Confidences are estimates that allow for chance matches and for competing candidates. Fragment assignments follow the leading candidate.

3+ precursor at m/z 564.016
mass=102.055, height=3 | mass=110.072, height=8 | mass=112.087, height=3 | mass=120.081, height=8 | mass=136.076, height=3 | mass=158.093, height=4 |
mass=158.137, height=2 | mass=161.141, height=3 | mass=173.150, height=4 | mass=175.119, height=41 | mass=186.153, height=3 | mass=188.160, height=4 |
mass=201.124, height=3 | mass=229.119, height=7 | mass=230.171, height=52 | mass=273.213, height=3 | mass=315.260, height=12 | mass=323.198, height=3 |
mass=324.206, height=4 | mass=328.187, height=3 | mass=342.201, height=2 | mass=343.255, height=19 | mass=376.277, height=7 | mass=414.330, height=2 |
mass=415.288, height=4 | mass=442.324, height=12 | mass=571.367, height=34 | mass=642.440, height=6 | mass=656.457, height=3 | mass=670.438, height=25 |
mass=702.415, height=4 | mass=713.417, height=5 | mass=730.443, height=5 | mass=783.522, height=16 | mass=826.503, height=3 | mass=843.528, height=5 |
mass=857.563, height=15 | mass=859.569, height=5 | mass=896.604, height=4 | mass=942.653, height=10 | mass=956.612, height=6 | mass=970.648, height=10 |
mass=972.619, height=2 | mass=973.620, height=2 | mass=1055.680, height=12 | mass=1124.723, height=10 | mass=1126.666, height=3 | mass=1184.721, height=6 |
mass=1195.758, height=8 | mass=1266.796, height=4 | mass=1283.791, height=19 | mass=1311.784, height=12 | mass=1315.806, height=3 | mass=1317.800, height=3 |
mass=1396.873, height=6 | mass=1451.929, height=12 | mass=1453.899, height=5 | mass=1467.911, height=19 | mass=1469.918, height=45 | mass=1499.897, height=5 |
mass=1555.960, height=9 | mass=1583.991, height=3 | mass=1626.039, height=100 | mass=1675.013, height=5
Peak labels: 175.119: y1 +R | 324.206: y3^2+ +K(tmt)D | 343.255: b1 +(tmt)-I | 442.324: b2 +V | 571.367: b3 +E | 670.438: b4 +V | 783.522: b5 +L | 896.604: b6 +L | 158.093: y1-NH3 | 730.443: y4-CH4SO | 843.528: y5-CH4SO | 956.612: y6-CH4SO | 1055.680: y7-CH4SO | 1184.721: y8-CH4SO | 1283.791: y9-CH4SO | 1451.929: b9-CH4SO | 315.260: a1 | 414.330: a2 | 642.440: a4 | 328.187: int(VEV) | 342.201: int(EVL) | 102.055: imm. E | 112.087: imm. R-NH3 | 230.171: intact tag
Sequence: (tmt)-IVEVLLM(ox)K(tmt)DR (0.99)
Theoretical neutral mass: 1689.0265 Da; Cleavages seen: 8 of 9; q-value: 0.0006

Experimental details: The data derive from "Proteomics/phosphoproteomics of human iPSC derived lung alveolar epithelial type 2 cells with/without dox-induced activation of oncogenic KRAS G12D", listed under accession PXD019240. Sample: Homo sapiens. Recorded for this sample: strain: iPSC line with NKX2-1 GFP and SFTPC tdTomato reporters; material: iPSC-derived alveolar epithelial type 2 cells; genotype: doxycycline-inducible KRAS G12D in AAVS1; extract: whole proteome; tmt mix: doxycycline vs vehicle. Digestion enzyme: trypsin. The mass spectrometer was Q Exactive HF-X. Charge deconvolution was applied to those fragments whose charge was readable.